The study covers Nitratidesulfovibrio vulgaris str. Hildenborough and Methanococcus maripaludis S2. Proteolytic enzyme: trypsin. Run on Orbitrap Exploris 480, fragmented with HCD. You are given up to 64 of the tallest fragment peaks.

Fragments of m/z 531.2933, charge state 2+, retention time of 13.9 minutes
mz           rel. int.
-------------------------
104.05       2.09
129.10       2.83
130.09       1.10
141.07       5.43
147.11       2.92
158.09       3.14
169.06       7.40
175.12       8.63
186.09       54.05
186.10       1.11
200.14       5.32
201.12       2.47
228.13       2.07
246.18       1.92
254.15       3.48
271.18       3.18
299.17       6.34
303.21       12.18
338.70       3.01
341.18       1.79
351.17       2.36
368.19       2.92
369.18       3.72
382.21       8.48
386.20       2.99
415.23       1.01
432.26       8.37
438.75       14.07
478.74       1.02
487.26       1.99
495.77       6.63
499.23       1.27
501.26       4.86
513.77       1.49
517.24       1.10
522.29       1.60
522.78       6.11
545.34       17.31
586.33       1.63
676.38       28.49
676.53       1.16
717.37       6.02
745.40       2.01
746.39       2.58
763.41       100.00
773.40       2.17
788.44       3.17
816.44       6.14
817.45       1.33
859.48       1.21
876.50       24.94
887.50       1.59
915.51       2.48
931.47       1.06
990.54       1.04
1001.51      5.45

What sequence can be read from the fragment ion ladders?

With m/z 531.2933 and charge 2+, the precursor has a neutral mass of 1060.572 Da.

y ladder from the C-terminus, baseline water + proton = 19.018:
y1 175.12: +156.10 = R
y2 303.21: +128.09 = K
y3 432.26: +129.05 = E
y4 545.34: +113.08 = L/I
y5 676.38: +131.04 = M
y6 763.41: +87.03 = S
y7 876.50: +113.09 = L/I
y8 990.54: +114.04 = N
Last y ion to MH+: 71.04 = A

From the N-terminus, the b series, with one proton (1.007) as its origin:
b2 186.09: +185.08 = a gap, perhaps A + N, or G + Q
b3 299.17: +113.08 = L/I
b4 386.20: +87.03 = S
b5 517.24: +131.04 = M

Match: ANISMIEKR, calculated mass 1060.570 Da. The steps do not tell L from I, so the letters chosen there are not shown by the ladders.

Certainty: secure, 99%
Annotation: 175.12: y(1), 303.21: y(2), 432.26: y(3), 545.34: y(4), 676.38: y(5), 338.70: y(5)^2, 763.41: y(6), 382.21: y(6)^2, 876.50: y(7), 438.75: y(7)^2, 990.54: y(8), 495.77: y(8)^2, 186.09: b(2), 299.17: b(3), 386.20: b(4), 517.24: b(5), 415.23: y(3)-NH3, 745.40: y(6)-H2O, 746.39: y(6)-NH3, 487.26: y(8)-NH3^2, 169.06: b(2)-NH3, 368.19: b(4)-H2O, 369.18: b(4)-NH3, 499.23: b(5)-H2O, 158.09: a(2), 271.18: a(3), 522.29: parent-H2O^2, 522.78: parent-NH3^2, 200.14: int. NI-CO, 201.12: int. IS, 228.13: int. NI, 104.05: Imm-M